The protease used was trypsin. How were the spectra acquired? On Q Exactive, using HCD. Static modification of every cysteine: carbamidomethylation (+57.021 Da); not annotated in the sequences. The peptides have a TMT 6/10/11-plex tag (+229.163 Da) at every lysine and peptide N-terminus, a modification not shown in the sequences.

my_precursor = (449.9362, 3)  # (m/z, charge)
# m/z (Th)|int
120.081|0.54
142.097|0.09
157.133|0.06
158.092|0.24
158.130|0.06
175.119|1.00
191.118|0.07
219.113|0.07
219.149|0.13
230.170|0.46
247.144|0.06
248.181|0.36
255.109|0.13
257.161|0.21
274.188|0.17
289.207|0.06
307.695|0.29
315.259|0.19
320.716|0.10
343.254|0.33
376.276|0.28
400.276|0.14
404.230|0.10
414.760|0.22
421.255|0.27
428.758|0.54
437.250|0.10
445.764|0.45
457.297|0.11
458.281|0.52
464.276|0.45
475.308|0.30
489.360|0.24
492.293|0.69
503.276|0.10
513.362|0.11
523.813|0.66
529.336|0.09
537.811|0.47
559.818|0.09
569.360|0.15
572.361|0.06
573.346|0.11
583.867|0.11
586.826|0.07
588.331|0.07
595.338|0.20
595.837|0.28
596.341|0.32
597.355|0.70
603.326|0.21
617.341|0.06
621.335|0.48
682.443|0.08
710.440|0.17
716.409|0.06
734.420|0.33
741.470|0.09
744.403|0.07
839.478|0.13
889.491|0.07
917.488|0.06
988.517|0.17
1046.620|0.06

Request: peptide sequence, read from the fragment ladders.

The uncharged mass of the precursor at m/z 449.9362 (3+) is 1346.787 Da.

y series, C-terminal end first, starting from the mass of water plus a proton (19.018):
y1 175.119: +156.101 = R
y2 274.188: +99.069 = V
y3 421.255: +147.067 = F
y4 492.293: +71.038 = A
y5 621.335: +129.042 = E
y6 734.420: +113.085 = L/I
Remainder from the last y ion to MH+: 613.37 = an unread stretch

b ions in order from the N-terminus, measured from a proton (1.007):
b1 343.254: +342.247 = L/I with the terminal +229.16
b2 458.281: +115.027 = D

Given the precursor mass, the b ion at 458.281 and the y ion at 734.420 break bonds that are 156.10 apart: R

The match is the peptide IDRLEAFVR. Its calculated mass is 1346.787 Da. Note that the steps do not separate L from I.

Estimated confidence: firm, 99%
Fragment matches: 120.081 is F immonium, 158.092 is y1-NH3, 175.119 is y1, 191.118 is AF-CO internal, 219.113 is AF internal, 219.149 is FV-CO internal, 230.170 is cleaved tag, 247.144 is FV internal, 257.161 is y2-NH3, 274.188 is y2, 307.695 is b3++, 315.259 is a1, 343.254 is b1, 404.230 is y3-NH3, 421.255 is y3, 428.758 is b5++, 437.250 is y7-NH3++, 445.764 is y7++, 458.281 is b2, 464.276 is b6++, 492.293 is y4, 503.276 is y8++, 537.811 is b7++, 597.355 is b3-NH3, 603.326 is y5-H2O, 621.335 is y5, 710.440 is b4-NH3, 716.409 is y6-H2O, 734.420 is y6, 839.478 is b5-NH3, 988.517 is y8-NH3